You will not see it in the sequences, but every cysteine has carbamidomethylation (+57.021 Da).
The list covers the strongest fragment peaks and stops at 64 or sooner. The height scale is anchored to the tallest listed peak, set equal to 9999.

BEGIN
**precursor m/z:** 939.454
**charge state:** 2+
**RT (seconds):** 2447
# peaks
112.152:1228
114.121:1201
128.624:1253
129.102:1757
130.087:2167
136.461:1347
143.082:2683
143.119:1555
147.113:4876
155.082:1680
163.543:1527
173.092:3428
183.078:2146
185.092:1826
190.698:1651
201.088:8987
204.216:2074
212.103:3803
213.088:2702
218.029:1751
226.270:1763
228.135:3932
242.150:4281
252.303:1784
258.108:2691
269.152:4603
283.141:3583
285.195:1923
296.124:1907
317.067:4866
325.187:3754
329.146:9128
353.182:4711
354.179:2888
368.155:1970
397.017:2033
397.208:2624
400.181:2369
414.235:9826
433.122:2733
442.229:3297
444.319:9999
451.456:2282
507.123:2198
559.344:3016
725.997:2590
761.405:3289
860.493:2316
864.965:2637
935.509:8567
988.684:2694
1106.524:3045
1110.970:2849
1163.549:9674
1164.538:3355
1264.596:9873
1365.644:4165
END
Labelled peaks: 147.113 = y1+ | 444.319 = y4+ | 559.344 = y5+ | 761.405 = y7+ | 1106.524 = y10+ | 1163.549 = y11+ | 1264.596 = y12+ | 1365.644 = y13+ | 201.088 = b2+ | 329.146 = b4+ | 442.229 = b5+ | 129.102 = y1-H2O+ | 130.087 = y1-NH3+ | 183.078 = b2-H2O+ | 173.092 = a2+ | 414.235 = a5+ | 242.150 = internal AGI | 258.108 = internal EAG | 433.122 = internal DSDD
Best match: AEAGIATTGTEDSDDALLK
Conf.: 0.99
Calculated mass: 1876.8902 Da
Matched intensity: 49%
Observed mass: 1876.893 Da

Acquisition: Origin (species): Homo sapiens. How were the ions fragmented? By HCD.